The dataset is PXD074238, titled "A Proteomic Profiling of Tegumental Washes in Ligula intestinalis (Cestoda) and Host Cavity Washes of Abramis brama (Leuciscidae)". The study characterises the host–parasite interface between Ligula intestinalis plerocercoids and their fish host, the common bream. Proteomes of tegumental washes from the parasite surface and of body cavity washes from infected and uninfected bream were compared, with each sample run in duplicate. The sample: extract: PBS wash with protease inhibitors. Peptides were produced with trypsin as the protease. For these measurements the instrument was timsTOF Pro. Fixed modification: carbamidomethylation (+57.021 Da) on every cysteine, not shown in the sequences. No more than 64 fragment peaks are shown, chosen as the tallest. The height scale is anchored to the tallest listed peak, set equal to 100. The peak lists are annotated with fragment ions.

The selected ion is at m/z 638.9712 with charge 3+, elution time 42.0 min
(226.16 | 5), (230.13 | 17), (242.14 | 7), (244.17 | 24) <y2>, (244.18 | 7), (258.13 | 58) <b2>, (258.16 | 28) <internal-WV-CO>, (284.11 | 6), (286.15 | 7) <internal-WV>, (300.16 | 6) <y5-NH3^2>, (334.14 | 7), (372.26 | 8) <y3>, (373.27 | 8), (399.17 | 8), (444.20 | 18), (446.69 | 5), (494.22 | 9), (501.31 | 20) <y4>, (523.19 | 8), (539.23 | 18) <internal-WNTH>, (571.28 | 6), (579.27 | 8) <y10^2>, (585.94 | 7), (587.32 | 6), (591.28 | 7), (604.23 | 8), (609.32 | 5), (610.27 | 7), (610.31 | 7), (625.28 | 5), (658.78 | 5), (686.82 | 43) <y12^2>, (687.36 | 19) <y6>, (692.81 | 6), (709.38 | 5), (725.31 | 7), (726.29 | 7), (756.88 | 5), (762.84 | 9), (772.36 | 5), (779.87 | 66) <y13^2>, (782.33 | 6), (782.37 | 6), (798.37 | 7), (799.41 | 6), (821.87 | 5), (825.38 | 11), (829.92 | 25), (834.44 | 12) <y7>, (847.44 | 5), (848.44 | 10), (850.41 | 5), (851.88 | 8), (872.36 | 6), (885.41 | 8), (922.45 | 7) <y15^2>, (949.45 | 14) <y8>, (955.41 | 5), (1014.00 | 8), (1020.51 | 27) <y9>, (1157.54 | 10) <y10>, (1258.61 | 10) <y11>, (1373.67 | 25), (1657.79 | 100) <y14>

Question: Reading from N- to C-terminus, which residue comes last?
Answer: K, that is, lysine.

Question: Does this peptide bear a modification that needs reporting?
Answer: Negative.

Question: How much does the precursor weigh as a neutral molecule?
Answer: The neutral mass is 1913.892 Da, from (m/z − 1.00728) × 3.

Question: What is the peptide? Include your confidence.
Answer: AWVWNTHADFADEKPK, probability 0.99

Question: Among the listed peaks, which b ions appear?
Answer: b2.

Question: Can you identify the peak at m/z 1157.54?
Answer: The peak at m/z 1157.54 comes from y10, that is, the last 10 residues (HADFADEKPK), charge 1+.

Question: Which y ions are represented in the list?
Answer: y2, y3, y4, y6, y7, y8, y9, y10, y11, y12, y13, y14 and y15.

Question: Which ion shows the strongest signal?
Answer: Assignment for m/z 1657.79: y14, i.e. the last 14 residues (VWNTHADFADEKPK), charge 1+.